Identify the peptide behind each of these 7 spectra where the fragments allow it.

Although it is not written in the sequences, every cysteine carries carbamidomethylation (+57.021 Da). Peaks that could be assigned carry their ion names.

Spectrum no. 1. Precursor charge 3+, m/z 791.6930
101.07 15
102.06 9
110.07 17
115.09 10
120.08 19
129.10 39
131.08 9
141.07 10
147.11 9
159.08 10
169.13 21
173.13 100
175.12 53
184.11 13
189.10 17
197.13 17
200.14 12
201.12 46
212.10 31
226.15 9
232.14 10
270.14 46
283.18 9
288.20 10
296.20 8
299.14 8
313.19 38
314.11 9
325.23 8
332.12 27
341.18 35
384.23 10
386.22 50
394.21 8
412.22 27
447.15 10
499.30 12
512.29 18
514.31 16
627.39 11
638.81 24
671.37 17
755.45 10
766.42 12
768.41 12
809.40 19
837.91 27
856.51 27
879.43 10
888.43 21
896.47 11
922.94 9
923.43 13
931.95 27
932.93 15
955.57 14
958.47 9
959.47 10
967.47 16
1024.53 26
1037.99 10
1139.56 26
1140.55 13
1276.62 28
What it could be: no reliable match

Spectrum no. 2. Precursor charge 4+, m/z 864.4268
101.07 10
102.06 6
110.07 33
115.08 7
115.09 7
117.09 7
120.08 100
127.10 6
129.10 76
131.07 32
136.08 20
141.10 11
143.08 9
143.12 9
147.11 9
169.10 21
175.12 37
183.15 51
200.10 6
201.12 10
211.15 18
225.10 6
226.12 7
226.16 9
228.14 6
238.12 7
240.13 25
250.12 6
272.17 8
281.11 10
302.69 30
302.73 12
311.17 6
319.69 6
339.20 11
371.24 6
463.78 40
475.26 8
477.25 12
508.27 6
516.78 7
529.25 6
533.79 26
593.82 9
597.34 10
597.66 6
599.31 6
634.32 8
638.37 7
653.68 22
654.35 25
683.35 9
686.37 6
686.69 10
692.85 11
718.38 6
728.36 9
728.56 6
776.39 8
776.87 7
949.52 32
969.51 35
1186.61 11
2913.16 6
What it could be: not identified

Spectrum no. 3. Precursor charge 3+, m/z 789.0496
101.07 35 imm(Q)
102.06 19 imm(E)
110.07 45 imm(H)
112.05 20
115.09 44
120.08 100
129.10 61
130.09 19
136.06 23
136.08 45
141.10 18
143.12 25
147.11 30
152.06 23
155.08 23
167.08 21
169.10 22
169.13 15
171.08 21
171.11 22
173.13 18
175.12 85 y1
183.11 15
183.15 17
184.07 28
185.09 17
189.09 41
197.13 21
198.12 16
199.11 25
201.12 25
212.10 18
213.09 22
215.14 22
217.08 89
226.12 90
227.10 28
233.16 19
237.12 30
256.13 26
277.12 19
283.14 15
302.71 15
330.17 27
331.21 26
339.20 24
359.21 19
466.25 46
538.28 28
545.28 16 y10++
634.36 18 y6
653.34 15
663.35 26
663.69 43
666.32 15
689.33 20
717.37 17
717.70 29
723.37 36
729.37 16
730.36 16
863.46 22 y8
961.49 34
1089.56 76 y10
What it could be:
* GHKS(+79.97)PTSSTLTVPETQSSALTR, probability 0.30
* GHKSPTSSTLT(+79.97)VPETQSSALTR, probability 0.10
* GHKSPTS(+79.97)STLTVPETQSSALTR, probability 0.05
* GHKSPTSS(+79.97)TLTVPETQSSALTR, probability 0.05
Too few site-determining ions to place the modification firmly.

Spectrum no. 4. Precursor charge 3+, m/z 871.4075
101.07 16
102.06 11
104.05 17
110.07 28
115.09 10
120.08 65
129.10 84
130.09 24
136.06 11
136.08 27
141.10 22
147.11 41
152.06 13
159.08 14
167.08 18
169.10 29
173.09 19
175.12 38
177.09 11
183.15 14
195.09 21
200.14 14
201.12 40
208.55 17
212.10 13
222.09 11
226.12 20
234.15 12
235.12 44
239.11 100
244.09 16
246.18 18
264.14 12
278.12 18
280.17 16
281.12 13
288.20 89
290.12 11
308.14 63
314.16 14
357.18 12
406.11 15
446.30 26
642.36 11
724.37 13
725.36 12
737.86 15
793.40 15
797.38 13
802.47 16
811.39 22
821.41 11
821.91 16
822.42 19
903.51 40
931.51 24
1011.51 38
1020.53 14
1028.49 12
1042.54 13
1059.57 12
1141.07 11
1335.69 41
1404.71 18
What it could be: unassigned

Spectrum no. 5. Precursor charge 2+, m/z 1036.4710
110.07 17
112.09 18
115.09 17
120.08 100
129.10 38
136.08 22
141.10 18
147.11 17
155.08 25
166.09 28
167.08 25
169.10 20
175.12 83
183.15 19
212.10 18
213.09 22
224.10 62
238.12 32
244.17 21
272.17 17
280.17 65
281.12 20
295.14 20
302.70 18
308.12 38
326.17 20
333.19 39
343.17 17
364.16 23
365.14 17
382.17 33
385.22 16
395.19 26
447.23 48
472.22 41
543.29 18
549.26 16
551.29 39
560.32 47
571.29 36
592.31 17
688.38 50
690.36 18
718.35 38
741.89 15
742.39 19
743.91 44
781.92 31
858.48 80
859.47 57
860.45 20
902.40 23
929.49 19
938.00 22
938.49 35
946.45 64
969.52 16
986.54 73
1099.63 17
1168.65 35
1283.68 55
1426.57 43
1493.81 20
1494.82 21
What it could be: unknown

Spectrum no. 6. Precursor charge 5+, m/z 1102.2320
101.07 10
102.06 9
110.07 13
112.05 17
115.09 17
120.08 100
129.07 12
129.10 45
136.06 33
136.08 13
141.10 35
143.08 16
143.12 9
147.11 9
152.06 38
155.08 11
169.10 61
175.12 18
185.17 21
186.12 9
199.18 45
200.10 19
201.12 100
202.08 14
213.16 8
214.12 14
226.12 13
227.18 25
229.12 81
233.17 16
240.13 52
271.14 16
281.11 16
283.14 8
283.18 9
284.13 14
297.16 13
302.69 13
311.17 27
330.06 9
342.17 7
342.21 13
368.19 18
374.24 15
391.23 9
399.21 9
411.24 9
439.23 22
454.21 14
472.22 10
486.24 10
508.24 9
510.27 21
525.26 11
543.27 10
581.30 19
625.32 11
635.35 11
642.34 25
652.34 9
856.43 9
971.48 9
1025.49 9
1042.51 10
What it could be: no confident match

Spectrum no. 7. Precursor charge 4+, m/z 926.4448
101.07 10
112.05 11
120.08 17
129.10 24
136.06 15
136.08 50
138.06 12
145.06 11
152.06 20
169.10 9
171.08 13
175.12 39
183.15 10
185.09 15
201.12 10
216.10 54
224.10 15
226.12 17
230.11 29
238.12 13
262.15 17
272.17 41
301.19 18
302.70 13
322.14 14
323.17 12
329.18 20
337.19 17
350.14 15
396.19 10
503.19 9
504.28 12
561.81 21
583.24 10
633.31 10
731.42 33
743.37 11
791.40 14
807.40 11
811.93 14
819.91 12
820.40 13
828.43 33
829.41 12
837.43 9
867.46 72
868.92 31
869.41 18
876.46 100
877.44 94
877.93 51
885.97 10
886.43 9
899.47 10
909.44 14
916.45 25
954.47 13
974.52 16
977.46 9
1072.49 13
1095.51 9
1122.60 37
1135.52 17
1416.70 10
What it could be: no reliable match

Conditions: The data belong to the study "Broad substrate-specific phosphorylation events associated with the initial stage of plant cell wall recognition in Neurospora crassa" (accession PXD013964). Material from Neurospora crassa was analysed. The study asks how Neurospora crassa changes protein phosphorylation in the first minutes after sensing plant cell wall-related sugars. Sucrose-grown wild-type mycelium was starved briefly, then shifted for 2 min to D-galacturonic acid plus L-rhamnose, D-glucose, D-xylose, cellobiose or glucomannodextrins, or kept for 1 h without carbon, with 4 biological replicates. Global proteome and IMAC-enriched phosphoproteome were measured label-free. Digestion was done with trypsin. Note that the instrument was Q Exactive.